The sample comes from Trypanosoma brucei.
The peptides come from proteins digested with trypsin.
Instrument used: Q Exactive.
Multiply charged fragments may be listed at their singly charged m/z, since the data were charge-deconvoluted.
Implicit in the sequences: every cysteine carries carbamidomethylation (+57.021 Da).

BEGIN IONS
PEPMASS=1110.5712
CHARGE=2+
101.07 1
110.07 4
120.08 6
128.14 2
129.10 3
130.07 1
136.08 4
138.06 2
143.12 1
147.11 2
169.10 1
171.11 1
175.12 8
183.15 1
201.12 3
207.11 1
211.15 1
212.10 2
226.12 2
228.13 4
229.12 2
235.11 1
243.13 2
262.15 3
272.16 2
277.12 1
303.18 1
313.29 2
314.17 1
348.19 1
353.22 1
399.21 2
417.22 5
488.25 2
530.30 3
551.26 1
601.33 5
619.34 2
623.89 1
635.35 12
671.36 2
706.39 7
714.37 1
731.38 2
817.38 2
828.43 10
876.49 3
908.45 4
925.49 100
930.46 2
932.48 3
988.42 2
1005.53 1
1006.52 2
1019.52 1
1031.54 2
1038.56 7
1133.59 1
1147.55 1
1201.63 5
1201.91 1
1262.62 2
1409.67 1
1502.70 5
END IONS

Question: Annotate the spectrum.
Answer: 120.08 [Imm-F]; 136.08 [Imm-Y]; 143.12 [int(AV-CO)]; 171.11 [int(AV)]; 175.12 [y1+]; 183.15 [int(LP-CO)]; 201.12 [int(IS)]; 207.11 [a2+]; 211.15 [int(LP)]; 212.10 [int(PGG)]; 228.13 [int(AVG)]; 235.11 [b2+]; 272.16 [int(SLA)]; 348.19 [b3+]; 417.22 [b4-H2O+]; 530.30 [b5-H2O+]; 601.33 [y11++]; 619.34 [b6+]; 714.37 [y7-NH3+]; 731.38 [y7+]; 828.43 [y8+]; 908.45 [y9-NH3+]; 925.49 [y9+]; 1019.52 [b10+]; 1038.56 [y10+]; 1201.63 [y11+]; 1502.70 [y14+]

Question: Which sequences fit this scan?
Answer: {"SFISLAVGDEYLPPPPGGTFR": "99%"}

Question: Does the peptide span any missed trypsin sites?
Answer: There are none.

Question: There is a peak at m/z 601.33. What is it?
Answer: Peak m/z 601.33 -> y11++: the last 11 residues (YLPPPPGGTFR), charge 2+.

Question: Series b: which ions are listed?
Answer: b2, b3, b6 and b10.